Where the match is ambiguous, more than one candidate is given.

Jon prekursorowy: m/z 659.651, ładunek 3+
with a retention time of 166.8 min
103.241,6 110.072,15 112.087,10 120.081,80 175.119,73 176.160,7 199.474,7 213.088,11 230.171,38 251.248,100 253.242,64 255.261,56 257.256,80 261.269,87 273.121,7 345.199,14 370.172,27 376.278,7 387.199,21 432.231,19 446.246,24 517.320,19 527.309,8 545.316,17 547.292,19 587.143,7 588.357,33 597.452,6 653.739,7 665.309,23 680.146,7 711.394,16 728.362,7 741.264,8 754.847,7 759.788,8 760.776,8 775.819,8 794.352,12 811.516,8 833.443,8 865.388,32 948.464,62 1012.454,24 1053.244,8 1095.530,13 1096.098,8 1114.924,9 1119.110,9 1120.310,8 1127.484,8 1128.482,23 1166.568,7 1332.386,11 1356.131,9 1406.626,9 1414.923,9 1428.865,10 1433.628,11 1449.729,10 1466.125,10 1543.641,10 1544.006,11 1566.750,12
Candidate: [TMT6plex]-TDTFRDFAEMFPDR (98%)
Modified residues: a TMT 6/10/11-plex tag on the N-terminus | Formula: C85[13C]4H130N21[15N]O27S | Calculated monoisotopic mass: 1975.9301 Da | Explained intensity: 37% | Neutral mass: 1975.931 Da | Residues the ladder does not order: T1-D2, F4-R5, M10-F11, P12-D13
Ions assigned: 112.087 = immonium R-NH3 | 120.081 = immonium F | 175.119 = y1 | 230.171 = whole tag | 273.121 = y2-NH3 | 370.172 = y3-NH3 | 387.199 = y3 | 446.246 = b2 | 547.292 = b3 | 665.309 = y5 | 794.352 = y6 | 833.443 = b5-NH3 | 865.388 = y7 | 948.464 = b6-NH3 | 1012.454 = y8 | 1095.530 = b7-NH3 | 1127.484 = y9 | 1166.568 = b8-NH3

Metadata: Biological source: Mytilus galloprovincialis. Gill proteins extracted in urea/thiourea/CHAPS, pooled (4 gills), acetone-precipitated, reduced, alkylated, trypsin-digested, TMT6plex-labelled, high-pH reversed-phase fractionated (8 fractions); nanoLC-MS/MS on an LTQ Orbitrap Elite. The sample: run type: fraction series; material: gills; mixed conditions: control, solvent control (acetone) and TDCPP 10 µg/L at 7 and 28 days; extract: high pH reversed-phase peptide fraction; fraction: fraction 5. Enzymatic digestion was performed using trypsin. Instrument for these spectra: LTQ Orbitrap Elite.